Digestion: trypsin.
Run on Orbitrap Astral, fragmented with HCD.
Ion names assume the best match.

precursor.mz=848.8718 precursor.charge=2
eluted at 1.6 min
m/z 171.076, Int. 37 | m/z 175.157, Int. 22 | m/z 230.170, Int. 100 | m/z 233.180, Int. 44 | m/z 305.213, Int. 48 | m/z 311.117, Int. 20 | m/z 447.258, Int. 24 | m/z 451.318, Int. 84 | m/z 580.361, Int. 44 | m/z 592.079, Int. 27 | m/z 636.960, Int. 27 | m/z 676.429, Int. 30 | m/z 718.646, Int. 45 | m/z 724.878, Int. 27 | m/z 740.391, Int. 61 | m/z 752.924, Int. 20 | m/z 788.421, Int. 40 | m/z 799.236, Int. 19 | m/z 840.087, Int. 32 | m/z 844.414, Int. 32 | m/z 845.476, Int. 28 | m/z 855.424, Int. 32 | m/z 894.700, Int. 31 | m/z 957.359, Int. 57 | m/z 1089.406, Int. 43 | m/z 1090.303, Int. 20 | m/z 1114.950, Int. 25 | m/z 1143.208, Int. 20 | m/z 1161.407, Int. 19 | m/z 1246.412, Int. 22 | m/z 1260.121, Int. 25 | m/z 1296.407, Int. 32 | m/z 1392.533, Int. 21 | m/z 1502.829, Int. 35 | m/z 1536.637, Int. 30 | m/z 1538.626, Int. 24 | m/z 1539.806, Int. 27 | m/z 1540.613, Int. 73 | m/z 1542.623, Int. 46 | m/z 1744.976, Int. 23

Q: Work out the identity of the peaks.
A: 451.318 is y1, 740.391 is y3, 957.359 is b5, 305.213 is whole tag, 580.361 is y2, 855.424 is y4, 1246.412 is b7

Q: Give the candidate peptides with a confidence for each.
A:
1) (tmtpro)-C(cam)GC(cam)C(cam)DC(cam)EK(tmtpro), probability 0.98

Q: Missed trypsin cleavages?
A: No site was missed.

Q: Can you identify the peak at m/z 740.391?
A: The signal at m/z 740.391 is annotated y3: the last 3 residues (CEK), charge 1+.